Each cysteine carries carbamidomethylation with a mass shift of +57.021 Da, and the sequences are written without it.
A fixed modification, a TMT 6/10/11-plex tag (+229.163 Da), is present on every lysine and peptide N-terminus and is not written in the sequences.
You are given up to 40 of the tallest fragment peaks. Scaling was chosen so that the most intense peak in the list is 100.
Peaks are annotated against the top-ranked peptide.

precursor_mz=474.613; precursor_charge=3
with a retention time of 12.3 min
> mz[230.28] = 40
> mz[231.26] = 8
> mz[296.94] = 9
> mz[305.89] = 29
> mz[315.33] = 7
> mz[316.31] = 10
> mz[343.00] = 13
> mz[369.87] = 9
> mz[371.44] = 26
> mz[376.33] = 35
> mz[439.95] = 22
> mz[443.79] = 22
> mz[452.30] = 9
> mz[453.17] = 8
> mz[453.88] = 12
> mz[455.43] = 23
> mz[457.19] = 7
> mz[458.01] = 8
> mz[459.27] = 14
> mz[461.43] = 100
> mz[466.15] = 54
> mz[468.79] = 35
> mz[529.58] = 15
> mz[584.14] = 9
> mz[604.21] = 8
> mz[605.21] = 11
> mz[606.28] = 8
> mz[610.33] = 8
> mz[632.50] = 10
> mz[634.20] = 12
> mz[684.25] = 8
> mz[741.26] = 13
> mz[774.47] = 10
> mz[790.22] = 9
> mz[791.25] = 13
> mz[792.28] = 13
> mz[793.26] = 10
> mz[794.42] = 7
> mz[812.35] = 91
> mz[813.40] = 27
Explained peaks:
b2++ 230.28
y3++ 305.89
b5++ 343.00
y5++ 369.87
b6++ 371.44
y1+ 376.33
b2+ 459.27
b8-H2O++ 466.15
precursor-H2O+++ 468.79
y3+ 610.33
b5+ 684.25
b6+ 741.26
b7+ 812.35
b7+ iso1 813.40
Peptide call: TQPGAGAHPK (highly likely)
Modifications: only the fixed ones
Chemical formula: C57[13C]8H106N16[15N]2O17
Cleavages seen: 5 of 9
Neutral mass: 1420.817 Da
Residues whose order the peaks leave open: T1-Q2, P3-A5, H8-P9

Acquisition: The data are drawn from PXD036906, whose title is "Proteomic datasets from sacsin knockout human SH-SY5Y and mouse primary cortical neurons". Species sampled: Mus musculus. The digesting enzyme was trypsin. Spectra were acquired by CID fragmentation. The fragment scans are low resolution (about ±0.5 m/z).